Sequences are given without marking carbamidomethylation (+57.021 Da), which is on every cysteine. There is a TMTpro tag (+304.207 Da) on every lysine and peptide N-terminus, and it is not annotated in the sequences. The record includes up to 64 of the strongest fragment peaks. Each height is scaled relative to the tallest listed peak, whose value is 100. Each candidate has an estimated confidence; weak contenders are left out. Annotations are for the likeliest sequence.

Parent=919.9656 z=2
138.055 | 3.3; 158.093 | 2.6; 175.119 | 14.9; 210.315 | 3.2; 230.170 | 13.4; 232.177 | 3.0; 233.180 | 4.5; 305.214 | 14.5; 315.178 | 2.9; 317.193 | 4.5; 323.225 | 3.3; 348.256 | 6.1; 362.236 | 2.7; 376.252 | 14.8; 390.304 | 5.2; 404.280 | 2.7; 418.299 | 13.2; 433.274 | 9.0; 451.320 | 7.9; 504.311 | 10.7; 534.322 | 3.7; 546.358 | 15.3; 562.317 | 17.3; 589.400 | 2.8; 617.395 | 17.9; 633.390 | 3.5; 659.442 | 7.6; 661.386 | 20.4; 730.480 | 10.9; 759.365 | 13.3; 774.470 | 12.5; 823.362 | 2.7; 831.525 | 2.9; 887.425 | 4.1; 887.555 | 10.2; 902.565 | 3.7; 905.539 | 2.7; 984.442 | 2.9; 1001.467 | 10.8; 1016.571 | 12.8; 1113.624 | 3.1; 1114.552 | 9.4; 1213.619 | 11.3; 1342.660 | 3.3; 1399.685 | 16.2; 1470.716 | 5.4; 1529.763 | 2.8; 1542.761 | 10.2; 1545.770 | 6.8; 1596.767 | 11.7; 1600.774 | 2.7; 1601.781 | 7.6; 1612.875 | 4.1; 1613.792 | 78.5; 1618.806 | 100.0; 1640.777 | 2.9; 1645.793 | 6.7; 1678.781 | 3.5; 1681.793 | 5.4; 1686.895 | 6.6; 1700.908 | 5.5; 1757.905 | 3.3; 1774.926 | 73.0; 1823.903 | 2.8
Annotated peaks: {"175.12": "y1", "317.19": "y3", "823.36": "y7", "376.25": "b1", "433.27": "b2", "562.32": "b3", "661.39": "b4", "774.47": "b5", "1016.57": "b7", "1113.62": "b8", "158.09": "y1-NH3", "759.37": "y7-CH4SO", "887.43": "y8-CH4SO", "1001.47": "y9-CH4SO", "1114.55": "y10-CH4SO", "1213.62": "y11-CH4SO", "1342.66": "y12-CH4SO", "1399.69": "y13-CH4SO", "348.26": "a1", "534.32": "a3", "633.39": "a4", "305.21": "intact tag"}
Top hit: AGEVINQPM(ox)MMAAR [low, 40%] / AGEVINQPMMM(ox)AAR [very low, 35%] / AGEVINQPMM(ox)MAAR [very low, 25%]
The site of the modification is ambiguous.
From protein: Vinculin (VCL, P18206)
Location: 890-903
Observed mass: 1837.917 Da

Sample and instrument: Taxonomy: Homo sapiens. Proteins were cut into peptides with trypsin. Mass spectrometer: Q Exactive HF-X. The software merged each recognised isotope cluster into one peak at charge 1.